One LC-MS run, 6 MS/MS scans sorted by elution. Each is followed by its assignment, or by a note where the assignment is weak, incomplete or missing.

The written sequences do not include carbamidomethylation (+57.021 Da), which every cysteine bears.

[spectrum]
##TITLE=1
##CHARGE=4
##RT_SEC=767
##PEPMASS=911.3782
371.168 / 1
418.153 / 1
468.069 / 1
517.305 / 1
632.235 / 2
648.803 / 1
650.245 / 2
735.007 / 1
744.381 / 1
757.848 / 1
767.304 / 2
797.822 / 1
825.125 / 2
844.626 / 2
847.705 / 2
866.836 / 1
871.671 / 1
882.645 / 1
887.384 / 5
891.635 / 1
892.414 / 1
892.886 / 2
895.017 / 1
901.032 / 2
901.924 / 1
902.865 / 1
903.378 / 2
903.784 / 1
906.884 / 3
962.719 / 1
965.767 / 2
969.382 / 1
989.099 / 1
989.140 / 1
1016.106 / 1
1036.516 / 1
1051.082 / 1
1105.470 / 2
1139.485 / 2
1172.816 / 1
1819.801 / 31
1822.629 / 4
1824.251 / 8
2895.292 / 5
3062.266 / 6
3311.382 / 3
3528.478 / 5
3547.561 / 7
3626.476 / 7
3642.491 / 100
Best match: DGGTSYS[Phospho]PQENSHNHSALHSSNSHSSNPSNNPSK
P(correct): 15%
Not ruled out: DGGTSYSPQENSHNHSALHSSNSHSSNPSNNPS[Phospho]K (10%); DGGTSYSPQENSHNHSALHSSNSHSSNPS[Phospho]NNPSK (10%); DGGTSYSPQENSHNHSALHSSNSHSS[Phospho]NPSNNPSK (5%); something else (60%)
Identified fragments, assuming the first:
| m/z | ion |
|---|---|
| 418.153 | b5+ |
| 650.245 | b7-H3PO4+ |
| 735.007 | y21+++ |
| 847.705 | y24+++ |
| 906.884 | precursor-H2O++++ |
| 965.767 | y27+++ |
| 2895.292 | y27+ |
| 3062.266 | y28+ |
| 3311.382 | b32-H3PO4+ |
| 3642.491 | precursor+ |

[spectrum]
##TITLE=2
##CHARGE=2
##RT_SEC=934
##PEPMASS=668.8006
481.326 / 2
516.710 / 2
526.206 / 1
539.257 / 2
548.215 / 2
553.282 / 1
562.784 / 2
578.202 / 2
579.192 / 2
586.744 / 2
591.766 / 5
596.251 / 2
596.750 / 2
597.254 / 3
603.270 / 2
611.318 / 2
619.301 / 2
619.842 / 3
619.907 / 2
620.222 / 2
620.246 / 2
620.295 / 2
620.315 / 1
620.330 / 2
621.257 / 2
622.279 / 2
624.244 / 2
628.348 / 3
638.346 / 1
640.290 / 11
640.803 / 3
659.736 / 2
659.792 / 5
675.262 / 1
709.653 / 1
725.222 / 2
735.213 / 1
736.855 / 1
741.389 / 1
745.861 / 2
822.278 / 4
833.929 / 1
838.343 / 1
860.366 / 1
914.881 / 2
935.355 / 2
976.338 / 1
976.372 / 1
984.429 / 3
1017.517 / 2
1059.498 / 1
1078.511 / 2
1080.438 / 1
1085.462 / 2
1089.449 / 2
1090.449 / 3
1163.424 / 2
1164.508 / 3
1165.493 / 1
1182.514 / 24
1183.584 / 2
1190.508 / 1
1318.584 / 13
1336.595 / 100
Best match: GPPTY[Phospho]NEHITK
P(correct): 99%
Mods: phosphorylation on Y5
Elemental formula: C56H86N15O21P
Theoretical neutral mass: 1335.5860 Da
Precursor mass error: +0.5 ppm
Cleavages seen: 8 of 10
Order not shown by the fragments: N6-H8
Identified fragments:
| m/z | ion |
|---|---|
| 578.202 | b5-H2O+ |
| 586.744 | b10-H2O++ |
| 591.766 | y9++ |
| 640.290 | y10++ |
| 659.792 | precursor-H2O++ |
| 741.389 | y6+ |
| 822.278 | b7-NH3+ |
| 976.372 | b8+ |
| 984.429 | y7+ |
| 1085.462 | y8+ |
| 1089.449 | b9+ |
| 1164.508 | y9-H2O+ |
| 1165.493 | y9-NH3+ |
| 1182.514 | y9+ |
| 1190.508 | b10+ |
| 1336.595 | precursor+ |

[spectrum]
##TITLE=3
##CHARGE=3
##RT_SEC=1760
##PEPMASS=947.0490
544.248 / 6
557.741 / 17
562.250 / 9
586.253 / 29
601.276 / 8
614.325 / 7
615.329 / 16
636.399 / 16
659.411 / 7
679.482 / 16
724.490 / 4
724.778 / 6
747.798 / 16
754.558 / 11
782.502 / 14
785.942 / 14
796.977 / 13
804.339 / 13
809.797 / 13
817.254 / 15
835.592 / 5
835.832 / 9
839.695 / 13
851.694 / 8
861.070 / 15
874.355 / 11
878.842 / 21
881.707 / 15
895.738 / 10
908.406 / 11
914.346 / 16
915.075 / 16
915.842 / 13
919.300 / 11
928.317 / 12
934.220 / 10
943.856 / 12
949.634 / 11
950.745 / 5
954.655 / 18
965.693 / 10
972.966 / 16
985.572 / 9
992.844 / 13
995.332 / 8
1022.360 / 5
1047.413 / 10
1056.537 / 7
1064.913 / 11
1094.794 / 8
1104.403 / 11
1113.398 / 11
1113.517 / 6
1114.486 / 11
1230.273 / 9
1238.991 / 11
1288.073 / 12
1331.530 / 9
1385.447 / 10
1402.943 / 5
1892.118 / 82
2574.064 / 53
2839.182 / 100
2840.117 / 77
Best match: none found

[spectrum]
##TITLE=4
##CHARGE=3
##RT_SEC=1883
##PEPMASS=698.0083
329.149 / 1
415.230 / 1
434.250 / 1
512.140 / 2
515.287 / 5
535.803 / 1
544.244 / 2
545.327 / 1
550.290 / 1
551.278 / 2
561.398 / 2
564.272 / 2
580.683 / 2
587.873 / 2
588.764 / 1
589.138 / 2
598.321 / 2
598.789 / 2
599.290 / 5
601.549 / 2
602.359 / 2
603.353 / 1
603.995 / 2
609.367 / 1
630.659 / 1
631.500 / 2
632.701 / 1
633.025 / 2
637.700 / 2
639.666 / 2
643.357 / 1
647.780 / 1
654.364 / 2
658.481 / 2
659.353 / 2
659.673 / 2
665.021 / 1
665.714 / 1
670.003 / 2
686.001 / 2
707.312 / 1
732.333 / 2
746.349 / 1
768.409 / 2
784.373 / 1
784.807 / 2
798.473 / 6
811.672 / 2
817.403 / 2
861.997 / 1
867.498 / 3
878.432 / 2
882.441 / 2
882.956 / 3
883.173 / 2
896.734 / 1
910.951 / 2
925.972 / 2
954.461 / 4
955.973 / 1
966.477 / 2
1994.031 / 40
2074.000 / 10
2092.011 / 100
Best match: SPSGPVKS[Phospho]PPLS[Phospho]PVGTTPVK
P(correct): 90%
Mods: phosphorylation on S8 and phosphorylation on S12
Elemental formula: C87H148N22O33P2
Theoretical neutral mass: 2091.0054 Da
Precursor mass error: -1.1 ppm
Cleavages seen: 8 of 19
Order not shown by the fragments: S1-P2, P5-V6, K7-L11, P13-V14, T16-K20
Identified fragments:
| m/z | ion |
|---|---|
| 329.149 | b4+ |
| 434.250 | y9-H3PO4++ |
| 515.287 | b11-H3PO4++ |
| 545.327 | y5+ |
| 564.272 | b11++ |
| 598.789 | b12-H3PO4++ |
| 602.359 | y6+ |
| 647.780 | b12++ |
| 784.373 | y14++ |
| 798.473 | y8+ |
| 867.498 | y9-H3PO4+ |
| 882.441 | y16++ |
| 910.951 | y17++ |
| 954.461 | y18++ |
| 2092.011 | precursor+ |

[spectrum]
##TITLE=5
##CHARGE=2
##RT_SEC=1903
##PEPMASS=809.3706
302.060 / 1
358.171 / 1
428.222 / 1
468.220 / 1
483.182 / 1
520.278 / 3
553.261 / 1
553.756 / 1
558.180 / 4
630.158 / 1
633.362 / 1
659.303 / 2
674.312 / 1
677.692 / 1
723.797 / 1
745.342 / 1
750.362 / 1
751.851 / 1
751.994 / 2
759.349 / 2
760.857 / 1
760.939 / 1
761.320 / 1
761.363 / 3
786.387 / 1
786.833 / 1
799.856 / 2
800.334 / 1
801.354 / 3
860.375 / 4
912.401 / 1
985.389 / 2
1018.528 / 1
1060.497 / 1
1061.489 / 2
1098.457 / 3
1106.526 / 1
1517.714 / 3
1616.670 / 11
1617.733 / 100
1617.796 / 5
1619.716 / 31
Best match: RGVDY[Phospho]NAEIPFEK
P(correct): 90%
Mods: phosphorylation on Y5
Elemental formula: C69H105N18O25P
Theoretical neutral mass: 1616.7236 Da
Precursor mass error: +1.9 ppm
Cleavages seen: 3 of 12
Order not shown by the fragments: R1-D4, Y5-E8, P10-K13
Identified fragments:
| m/z | ion |
|---|---|
| 428.222 | b4+ |
| 520.278 | y4+ |
| 633.362 | y5+ |
| 985.389 | b8+ |
| 1098.457 | b9+ |
| 1617.733 | precursor+ |

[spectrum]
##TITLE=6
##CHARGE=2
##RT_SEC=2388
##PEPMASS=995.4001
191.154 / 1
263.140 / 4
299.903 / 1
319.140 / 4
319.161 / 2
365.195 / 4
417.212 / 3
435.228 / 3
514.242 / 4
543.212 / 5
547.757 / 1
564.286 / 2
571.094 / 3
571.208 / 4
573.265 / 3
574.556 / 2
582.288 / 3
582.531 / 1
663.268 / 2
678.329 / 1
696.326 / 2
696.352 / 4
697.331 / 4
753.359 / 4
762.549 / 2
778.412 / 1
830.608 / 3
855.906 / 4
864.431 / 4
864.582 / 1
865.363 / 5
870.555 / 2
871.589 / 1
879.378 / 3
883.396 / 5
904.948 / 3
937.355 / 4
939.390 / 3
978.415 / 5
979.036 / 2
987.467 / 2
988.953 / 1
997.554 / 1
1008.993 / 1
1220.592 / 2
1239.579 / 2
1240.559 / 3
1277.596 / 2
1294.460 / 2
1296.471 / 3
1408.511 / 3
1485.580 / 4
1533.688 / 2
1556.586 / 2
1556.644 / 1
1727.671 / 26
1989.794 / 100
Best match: YVTAFNGELEDY[Phospho]MSDR
P(correct): 85%
Not ruled out: something else (15%)
Mods: phosphorylation on Y12
Elemental formula: C83H121N20O33PS
Theoretical neutral mass: 1988.7863 Da
Precursor mass error: -0.3 ppm
Cleavages seen: 5 of 15
Order not shown by the fragments: Y1-V2, T3-A4, E8-R16
Identified fragments:
| m/z | ion |
|---|---|
| 263.140 | b2+ |
| 319.140 | int. FNG |
| 417.212 | b4-H2O+ |
| 435.228 | b4+ |
| 564.286 | b5-H2O+ |
| 582.288 | b5+ |
| 678.329 | b6-H2O+ |
| 696.326 | b6+ |
| 753.359 | b7+ |
| 865.363 | b8-NH3+ |
| 1294.460 | y10+ |
| 1408.511 | y11+ |
| 1727.671 | y14+ |
| 1989.794 | precursor+ |

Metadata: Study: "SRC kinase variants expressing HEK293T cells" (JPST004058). The analysed material came from Homo sapiens. Sample details: strain: HEK293T; material: cell lysate; extract: TiO2 phosphopeptide enrichment. The digesting enzyme was trypsin.